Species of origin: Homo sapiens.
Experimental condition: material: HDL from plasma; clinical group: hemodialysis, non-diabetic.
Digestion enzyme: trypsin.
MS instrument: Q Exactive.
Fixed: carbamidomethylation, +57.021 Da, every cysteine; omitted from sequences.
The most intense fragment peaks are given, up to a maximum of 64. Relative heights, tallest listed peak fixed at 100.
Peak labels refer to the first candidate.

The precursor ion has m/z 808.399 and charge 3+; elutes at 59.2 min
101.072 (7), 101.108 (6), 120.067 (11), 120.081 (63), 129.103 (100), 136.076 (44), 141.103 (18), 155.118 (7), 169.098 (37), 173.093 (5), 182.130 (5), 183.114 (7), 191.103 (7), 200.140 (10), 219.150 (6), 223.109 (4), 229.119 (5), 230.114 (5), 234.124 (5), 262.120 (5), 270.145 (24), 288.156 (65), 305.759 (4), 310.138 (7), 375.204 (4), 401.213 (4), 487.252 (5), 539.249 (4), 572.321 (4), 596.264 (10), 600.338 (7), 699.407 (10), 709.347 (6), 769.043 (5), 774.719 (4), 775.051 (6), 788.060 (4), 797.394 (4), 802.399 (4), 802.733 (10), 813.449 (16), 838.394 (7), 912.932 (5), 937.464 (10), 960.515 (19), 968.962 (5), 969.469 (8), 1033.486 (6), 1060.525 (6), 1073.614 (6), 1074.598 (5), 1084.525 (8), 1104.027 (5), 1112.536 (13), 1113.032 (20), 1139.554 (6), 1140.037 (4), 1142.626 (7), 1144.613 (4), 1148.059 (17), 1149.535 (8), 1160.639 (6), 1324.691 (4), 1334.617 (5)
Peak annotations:
101.108: a1
120.081: imm F
129.103: y1-H2O
699.407: b7
802.399: prec-H2O 3+
802.733: prec-NH3 3+
813.449: b8
960.515: b9
1148.059: y20 2+
Matches:
* KSLADLANFTPFPDEWTVEDK, doubtful, 35%
Precursor neutral mass: 2422.175 Da